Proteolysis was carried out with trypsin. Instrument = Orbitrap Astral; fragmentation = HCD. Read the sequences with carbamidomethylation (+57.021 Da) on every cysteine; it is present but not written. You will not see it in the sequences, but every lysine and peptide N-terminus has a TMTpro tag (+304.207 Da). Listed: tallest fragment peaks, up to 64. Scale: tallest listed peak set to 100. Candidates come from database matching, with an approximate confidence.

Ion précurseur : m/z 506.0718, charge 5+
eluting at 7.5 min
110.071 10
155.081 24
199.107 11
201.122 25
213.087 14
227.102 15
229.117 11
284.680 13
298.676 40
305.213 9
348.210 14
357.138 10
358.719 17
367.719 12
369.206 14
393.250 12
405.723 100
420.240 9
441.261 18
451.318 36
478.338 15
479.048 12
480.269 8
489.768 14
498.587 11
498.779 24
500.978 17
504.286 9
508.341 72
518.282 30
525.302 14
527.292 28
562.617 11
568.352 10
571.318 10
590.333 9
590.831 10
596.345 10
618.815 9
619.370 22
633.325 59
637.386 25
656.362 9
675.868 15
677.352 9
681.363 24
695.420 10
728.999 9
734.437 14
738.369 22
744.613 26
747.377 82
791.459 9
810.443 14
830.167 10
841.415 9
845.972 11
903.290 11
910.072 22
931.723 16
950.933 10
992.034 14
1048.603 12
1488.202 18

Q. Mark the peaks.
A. 451.318 = y1+ | 508.341 = y2+ | 637.386 = y3+ | 734.437 = y4+ | 367.719 = y4++ | 791.459 = y5+ | 596.345 = b3+ | 298.676 = b3++ | 695.420 = b4+ | 348.210 = b4++ | 810.443 = b5+ | 405.723 = b5++ | 498.779 = b7++ | 527.292 = b8++ | 633.325 = b10++ | 747.377 = b12++ | 619.370 = y3-H2O+ | 358.719 = y4-H2O++ | 489.768 = b7-H2O++ | 518.282 = b8-H2O++ | 738.369 = b12-H2O++ | 568.352 = a3+ | 155.081 = int GP | 199.107 = int PE-CO | 201.122 = int DI-CO | 213.087 = int PD | 227.102 = int PE | 229.117 = int DI | 357.138 = int SGPD | 110.071 = immonium H | 305.213 = cleaved tag

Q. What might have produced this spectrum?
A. GPHVDVSGPDIDIEGPEGK
Match probability: 99%
Other possibilities: none